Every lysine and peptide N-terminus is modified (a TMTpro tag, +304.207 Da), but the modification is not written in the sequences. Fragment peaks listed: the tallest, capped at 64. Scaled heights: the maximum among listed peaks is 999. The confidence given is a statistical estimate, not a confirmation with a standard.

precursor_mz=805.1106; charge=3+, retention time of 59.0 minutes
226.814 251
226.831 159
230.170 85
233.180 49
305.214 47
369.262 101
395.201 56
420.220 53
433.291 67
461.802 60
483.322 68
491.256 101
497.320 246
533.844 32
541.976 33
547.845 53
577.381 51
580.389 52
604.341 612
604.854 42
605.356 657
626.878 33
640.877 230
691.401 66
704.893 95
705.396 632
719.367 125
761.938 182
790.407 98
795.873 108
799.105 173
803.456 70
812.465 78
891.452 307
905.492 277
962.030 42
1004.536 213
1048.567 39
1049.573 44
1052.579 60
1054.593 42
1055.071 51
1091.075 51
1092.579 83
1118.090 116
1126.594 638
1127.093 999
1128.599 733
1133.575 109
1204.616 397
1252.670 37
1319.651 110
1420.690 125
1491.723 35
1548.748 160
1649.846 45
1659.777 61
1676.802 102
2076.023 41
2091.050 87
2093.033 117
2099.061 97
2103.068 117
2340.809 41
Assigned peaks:
420.220: y4
491.256: y5
604.341: y6
719.367: y7
790.407: y8
891.452: y9
1004.536: y10
1133.575: y11
1204.616: y12
1319.651: y13
1420.690: y14
1491.723: y15
1548.748: y16
1676.802: y17
369.262: b1^2
433.291: b2^2
461.802: b3^2
497.320: b4^2
547.845: b5^2
605.356: b6^2
640.877: b7^2
705.396: b8^2
761.938: b9^2
812.465: b10^2
905.492: b12^2
962.030: b13^2
1659.777: y17-NH3
803.456: b10-H2O^2
799.105: precursor-H2O^3
305.214: cleaved tag
First choice: KQGATDAEITADLASASR [very strong]
Theoretical neutral mass: 2412.3106 Da | Bonds covered: 14 of 17 | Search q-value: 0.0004 | Measured neutral mass: 2412.310 Da

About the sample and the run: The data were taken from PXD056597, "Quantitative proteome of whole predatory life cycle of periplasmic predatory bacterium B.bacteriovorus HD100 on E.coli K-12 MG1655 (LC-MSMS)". Sample organism: Bdellovibrio bacteriovorus HD100. The sample was digested using trypsin. Data acquired on Orbitrap Fusion Lumos.